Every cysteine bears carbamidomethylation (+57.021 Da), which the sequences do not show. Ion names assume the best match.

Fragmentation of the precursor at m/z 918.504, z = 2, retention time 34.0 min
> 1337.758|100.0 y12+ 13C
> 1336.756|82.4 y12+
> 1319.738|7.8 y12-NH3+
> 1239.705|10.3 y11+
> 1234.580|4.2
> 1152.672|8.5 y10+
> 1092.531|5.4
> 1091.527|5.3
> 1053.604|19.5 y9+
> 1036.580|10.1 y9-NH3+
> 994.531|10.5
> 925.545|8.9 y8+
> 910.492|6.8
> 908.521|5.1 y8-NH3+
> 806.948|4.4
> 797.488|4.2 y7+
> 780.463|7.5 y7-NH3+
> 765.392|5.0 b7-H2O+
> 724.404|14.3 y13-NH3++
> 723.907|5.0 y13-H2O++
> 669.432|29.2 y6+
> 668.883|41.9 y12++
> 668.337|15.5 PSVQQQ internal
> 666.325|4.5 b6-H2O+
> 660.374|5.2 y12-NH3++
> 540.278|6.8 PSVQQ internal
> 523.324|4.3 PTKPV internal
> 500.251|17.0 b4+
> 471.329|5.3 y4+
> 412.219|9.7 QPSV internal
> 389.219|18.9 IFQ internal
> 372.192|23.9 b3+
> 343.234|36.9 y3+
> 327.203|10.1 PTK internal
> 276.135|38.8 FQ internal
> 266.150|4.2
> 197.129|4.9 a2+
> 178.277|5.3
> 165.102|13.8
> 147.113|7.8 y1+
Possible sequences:
#1 [Gln->pyro-Glu]-QIFQPSVQQQPTKPVK (secure)
PTMs: cyclisation to pyroglutamate on the N-terminus
Calculated mass: 1834.9941 Da
Share of listed intensity explained: 90%
Protein match: Zinc finger MYM-type protein 2 (ZMYM2, Q9UBW7)
Location: 313-328
Species: Homo sapiens
Order not fixed by the main ion series: Q1-F3, P11-T12, P14-V15

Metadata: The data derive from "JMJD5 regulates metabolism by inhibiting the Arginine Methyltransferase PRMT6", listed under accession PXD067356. The study covers Homo sapiens and Mus musculus. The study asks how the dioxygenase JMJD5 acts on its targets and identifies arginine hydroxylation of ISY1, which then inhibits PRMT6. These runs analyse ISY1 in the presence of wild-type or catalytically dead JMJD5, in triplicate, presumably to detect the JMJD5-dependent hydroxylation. Sample details: genotype: JMJD5 catalytically dead mutant. Protein digestion was performed with trypsin. The peptide ions were fragmented by HCD; the mass spectrometer was Orbitrap Fusion Lumos.